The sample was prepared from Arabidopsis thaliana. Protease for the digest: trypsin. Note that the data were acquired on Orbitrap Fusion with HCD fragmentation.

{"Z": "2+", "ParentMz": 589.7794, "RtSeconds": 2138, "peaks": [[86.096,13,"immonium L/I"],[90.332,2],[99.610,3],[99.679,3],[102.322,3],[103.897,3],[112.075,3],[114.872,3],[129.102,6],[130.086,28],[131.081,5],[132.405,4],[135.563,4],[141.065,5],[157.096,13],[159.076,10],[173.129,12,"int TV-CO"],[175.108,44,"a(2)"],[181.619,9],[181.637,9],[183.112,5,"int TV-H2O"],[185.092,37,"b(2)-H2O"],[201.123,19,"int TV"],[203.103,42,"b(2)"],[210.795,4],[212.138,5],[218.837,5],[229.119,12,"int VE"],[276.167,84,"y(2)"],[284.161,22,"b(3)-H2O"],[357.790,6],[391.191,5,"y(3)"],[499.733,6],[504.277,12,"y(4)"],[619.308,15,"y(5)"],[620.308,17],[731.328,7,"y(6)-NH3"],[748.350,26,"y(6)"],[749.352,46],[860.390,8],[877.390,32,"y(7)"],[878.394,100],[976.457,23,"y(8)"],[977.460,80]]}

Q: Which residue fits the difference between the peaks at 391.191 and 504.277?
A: The step is 113.086; leucine or isoleucine (L/I) has residue mass 113.084 and matches it.

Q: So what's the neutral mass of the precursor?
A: Evaluating 2 × (m/z − 1.00728) gives 1177.544 Da.

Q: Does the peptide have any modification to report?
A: No, none to report.

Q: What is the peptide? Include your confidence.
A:
1. TTVEEDLDTR | 0.99

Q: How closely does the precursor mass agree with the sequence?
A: The mass error is -1.7 ppm, as the calculated m/z is 589.7804.

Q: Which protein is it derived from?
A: Furry (F13G24.260, Q9SD78), residues 116 to 125 (other genes whose proteins hold it: 2).

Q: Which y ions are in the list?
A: y2, y3, y4, y5, y6, y7 and y8.

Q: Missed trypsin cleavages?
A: None were missed.